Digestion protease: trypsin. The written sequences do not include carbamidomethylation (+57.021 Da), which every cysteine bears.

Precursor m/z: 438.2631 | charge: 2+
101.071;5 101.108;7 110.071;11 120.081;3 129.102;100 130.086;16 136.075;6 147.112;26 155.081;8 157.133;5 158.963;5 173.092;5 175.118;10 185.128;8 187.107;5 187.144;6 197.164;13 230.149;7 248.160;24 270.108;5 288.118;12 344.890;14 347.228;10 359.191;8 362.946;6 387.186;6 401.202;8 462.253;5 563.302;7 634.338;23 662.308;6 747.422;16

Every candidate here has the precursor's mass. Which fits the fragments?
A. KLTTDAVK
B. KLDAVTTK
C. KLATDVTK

Result: C, KLATDVTK.

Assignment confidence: 99%
Fragment assignments:
| m/z | ion |
|---|---|
| 129.102 | y1-18 |
| 147.112 | y1 |
| 248.160 | y2 |
| 634.338 | y6 |
| 747.422 | y7 |
| 130.086 | y1-17 |
| 288.118 | internal-ATD |
| 347.228 | y3 |
| 401.202 | internal-LATD |
| 230.149 | y2-18 |
| 101.108 | a1 |
| 563.302 | y5 |
| 387.186 | internal-ATDV |
| 462.253 | y4 |
| 270.108 | internal-ATD-18 |